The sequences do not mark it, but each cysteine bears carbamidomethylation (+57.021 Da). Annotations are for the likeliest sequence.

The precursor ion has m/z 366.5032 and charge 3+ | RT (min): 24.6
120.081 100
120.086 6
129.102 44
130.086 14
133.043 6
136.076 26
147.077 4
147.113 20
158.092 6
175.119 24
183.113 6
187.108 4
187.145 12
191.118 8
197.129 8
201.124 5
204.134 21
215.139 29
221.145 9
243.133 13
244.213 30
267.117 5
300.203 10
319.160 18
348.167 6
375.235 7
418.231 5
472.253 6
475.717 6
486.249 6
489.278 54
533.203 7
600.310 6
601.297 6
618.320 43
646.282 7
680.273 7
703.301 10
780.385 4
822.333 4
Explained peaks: 147.113 [y(1) +K]; 204.134 [y(2) +G]; 319.160 [y(3) +N[Deamidated]]; 418.231 [y(4) +V]; 822.333 [y(7) +CED]; 475.717 [y(8)^2+ +K]; 680.273 [b(5)]; 129.102 [y(1)-H2O]; 130.086 [y(1)-NH3]; 187.108 [y(2)-NH3]; 533.203 [int. KCED]; 120.081 [immonium F]; 133.043 [immonium C(cam)]
Possible identities:
  FKCEDVN[Deamidated]GK (secure)
Chemical formula: C46H72N12O17S
Precursor mass error: +1.7 ppm
Share of listed intensity explained: 42%
Backbone bonds with an ion: 6 of 8

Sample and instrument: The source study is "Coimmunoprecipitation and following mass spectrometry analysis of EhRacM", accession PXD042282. Sampled organism(s): Entamoeba histolytica HM-1:IMSS. Sample conditions: strain: HM-1:IMSS; material: trophozoites; genotype: empty vector (pEhEx-HA mock); treatment: DSP crosslinking; medium: BIS medium; extract: anti-HA co-immunoprecipitation eluate. Digestion enzyme: trypsin. Acquired on Orbitrap Fusion Lumos.